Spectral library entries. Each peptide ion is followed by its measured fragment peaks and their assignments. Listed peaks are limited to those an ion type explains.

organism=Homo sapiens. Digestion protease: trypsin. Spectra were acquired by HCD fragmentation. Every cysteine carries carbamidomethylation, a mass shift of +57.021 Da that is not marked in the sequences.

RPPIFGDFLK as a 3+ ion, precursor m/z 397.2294
112.087;2% <imm R-NH3>
120.081;100% <imm F>
129.102;11% <y1-H2O>
130.086;9% <y1-NH3>
147.113;12% <y1>
176.110;2% <b3 2+>
195.113;5% <PP internal>
233.164;5% <IF-CO internal>
237.134;6% <b2-NH3>
254.161;61% <b2>
260.197;9% <y2>
261.159;2% <IF internal>
320.124;24% <FGD internal>
351.214;2% <b3>
407.266;7% <y3>
436.303;29% <a4>
464.299;28% <b4>
522.288;2% <y4>
579.314;25% <y5>
726.379;21% <y6>
How sure: 0.99